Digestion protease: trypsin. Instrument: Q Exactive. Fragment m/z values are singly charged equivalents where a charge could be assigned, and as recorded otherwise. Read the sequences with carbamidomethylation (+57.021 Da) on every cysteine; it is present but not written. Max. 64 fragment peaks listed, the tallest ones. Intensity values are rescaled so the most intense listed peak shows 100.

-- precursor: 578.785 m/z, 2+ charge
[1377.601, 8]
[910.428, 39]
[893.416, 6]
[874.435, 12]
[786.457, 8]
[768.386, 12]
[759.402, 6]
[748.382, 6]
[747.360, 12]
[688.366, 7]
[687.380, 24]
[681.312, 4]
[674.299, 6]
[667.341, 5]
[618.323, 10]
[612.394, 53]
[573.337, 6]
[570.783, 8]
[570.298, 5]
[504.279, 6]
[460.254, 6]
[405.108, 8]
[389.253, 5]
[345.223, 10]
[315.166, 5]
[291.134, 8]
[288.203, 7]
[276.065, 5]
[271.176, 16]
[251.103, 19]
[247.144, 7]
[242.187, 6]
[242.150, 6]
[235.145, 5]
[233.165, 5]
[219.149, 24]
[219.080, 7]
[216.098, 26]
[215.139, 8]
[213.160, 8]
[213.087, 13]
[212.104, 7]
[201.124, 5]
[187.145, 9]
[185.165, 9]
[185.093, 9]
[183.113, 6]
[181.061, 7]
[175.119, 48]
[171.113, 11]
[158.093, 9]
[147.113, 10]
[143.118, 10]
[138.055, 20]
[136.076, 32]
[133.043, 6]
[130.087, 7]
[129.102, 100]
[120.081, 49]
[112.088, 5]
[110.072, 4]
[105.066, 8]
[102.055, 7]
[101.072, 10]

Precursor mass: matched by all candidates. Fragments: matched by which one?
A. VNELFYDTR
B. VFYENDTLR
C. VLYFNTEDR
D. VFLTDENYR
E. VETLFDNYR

B = VFYENDTLR. Matching b and y ions: 1 for A, 8 for B, 2 for C, 4 for D and 1 for E.

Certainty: 0.99
Peak annotations: 175.119 (y1), 288.203 (y2), 389.253 (y3), 504.279 (y4), 618.323 (y5), 747.360 (y6), 910.428 (y7), 247.144 (b2), 158.093 (y1-NH3), 271.176 (y2-NH3), 219.149 (a2), 102.055 (imm E), 112.088 (imm R-NH3), 120.081 (imm F), 136.076 (imm Y)